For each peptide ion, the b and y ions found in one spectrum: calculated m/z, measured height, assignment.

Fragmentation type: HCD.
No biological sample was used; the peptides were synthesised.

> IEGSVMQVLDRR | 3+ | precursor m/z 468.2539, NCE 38
166.11 15 y2 2+
175.12 79 y1
243.13 23 b2
280.17 2 y4 2+
329.70 4 y5 2+
331.22 79 y2
393.73 8 y6 2+
459.25 27 y7 2+
508.79 11 y8 2+
552.30 11 y9 2+
559.33 4 y4
580.81 100 y10 2+
645.34 61 y11 2+
658.40 4 y5
786.46 3 y6
917.50 3 y7

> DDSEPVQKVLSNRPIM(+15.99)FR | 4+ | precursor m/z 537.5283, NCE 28
175.12 1 y1
231.06 22 b2
318.09 3 b3
459.60 2 y11 3+
475.26 2 y7 2+
502.29 2 y12 3+
518.77 13 y8 2+
535.31 4 y13 3+
567.66 100 y14 3+
575.31 17 y9 2+
610.67 6 y15 3+
624.85 8 y10 2+
639.68 60 y16 3+
678.03 6 y17 3+
679.36 1 y5
688.90 5 y11 2+
752.92 7 y12 2+
802.46 2 y13 2+
850.99 8 y14 2+

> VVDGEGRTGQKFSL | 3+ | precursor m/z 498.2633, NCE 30
132.10 5 y1
199.14 17 b2
219.13 6 y2
314.17 2 b3
366.20 4 y3
494.30 3 y4
497.28 7 y9 2+
561.80 2 y10 2+
590.31 28 y11 2+
647.82 100 y12 2+
697.36 28 y13 2+
814.41 2 b8
993.55 1 y9

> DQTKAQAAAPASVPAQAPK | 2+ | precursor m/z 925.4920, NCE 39
147.11 16 y1
244.09 64 b2
244.17 72 y2
315.20 26 y3
345.14 22 b3
443.26 12 y4
473.24 4 b4
514.30 6 y5
544.27 24 b5
611.35 100 y6
672.33 5 b6
704.36 5 b15 2+
710.42 5 y7
743.37 4 b7
797.45 4 y8
814.41 4 b8
885.44 8 b9
965.54 18 y10
1036.58 5 y11
1107.62 4 y12
1178.65 3 y13
1239.63 1 b13
1377.75 1 y15

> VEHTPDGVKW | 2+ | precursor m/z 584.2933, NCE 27
205.10 20 y1
229.12 12 b2
333.19 40 y2
366.18 32 b3
467.22 48 b4
470.24 100 y8 2+
482.25 12 b9 2+
489.28 12 y4
534.76 20 y9 2+
679.30 12 b6
701.36 60 y6
736.33 12 b7
802.41 36 y7
835.39 100 b8
939.47 28 y8
963.49 16 b9

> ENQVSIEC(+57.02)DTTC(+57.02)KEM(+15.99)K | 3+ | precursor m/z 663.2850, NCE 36
147.11 43 y1
244.09 48 b2
294.15 75 y2
372.15 77 b3
406.69 2 y6 2+
423.19 22 y3
457.21 15 y7 2+
471.22 8 b4
514.72 5 y8 2+
551.29 40 y4
594.74 75 y9 2+
659.26 100 y10 2+
711.32 55 y5
715.80 32 y11 2+
759.32 95 y12 2+
808.85 35 y13 2+
812.36 58 y6
913.41 67 y7
1028.44 62 y8
1188.47 67 y9
1317.51 50 y10

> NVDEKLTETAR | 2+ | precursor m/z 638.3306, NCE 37
175.12 22 y1
214.12 32 b2
246.16 6 y2
329.15 15 b3
347.20 22 y3
409.74 13 y7 2+
458.19 3 b4
474.26 5 y8 2+
476.25 17 y4
531.77 11 y9 2+
577.29 81 y5
581.31 4 y10 2+
690.38 100 y6
699.37 3 b6
818.47 42 y7
947.52 36 y8
1062.54 81 y9
1161.61 2 y10

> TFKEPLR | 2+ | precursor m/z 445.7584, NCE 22
175.12 6 y1
249.12 28 b2
321.70 72 y5 2+
377.22 5 b3
385.26 36 y3
395.23 28 y6 2+
506.26 14 b4
514.30 53 y4
642.39 100 y5
716.40 2 b6
789.46 3 y6

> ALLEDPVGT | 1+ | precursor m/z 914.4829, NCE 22
185.13 2 b2
298.21 5 b3
373.21 100 y4
427.26 5 b4
488.24 29 y5
542.28 27 b5
617.28 9 y6
639.33 8 b6
730.36 11 y7
738.40 47 b7
795.42 29 b8

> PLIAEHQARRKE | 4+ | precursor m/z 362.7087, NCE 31
211.14 8 b2
276.16 2 y2
308.84 5 y7 3+
324.23 4 b3
330.20 3 y5 2+
375.54 3 y9 3+
394.23 11 y6 2+
395.27 2 b4
413.23 3 y10 3+
432.26 1 y3
462.76 27 y7 2+
527.28 15 y8 2+
562.80 100 y9 2+
619.34 24 y10 2+

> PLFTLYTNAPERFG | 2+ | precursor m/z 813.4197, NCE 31
211.14 94 b2
358.21 39 b3
379.21 9 y3
459.26 35 b4
572.34 16 b5
605.30 52 y5
676.34 22 y6
735.41 8 b6
790.38 36 y7
891.43 71 y8
1021.54 4 b9
1054.50 100 y9
1167.58 45 y10
1268.63 55 y11
1415.70 48 y12
1528.78 7 y13

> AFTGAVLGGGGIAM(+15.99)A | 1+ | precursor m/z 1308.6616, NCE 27
237.09 21 y2
308.13 53 y3
377.18 9 b4
448.22 27 b5
478.23 7 y5
535.25 14 y6
547.29 59 b6
592.28 35 y7
649.30 100 y8
660.37 40 b7
717.39 21 b8
762.38 86 y9
774.41 21 b9
831.44 21 b10
861.45 16 y10
888.46 61 b11
989.51 9 y12
1001.54 52 b12
1072.58 34 b13
1090.56 8 y13
1219.61 18 b14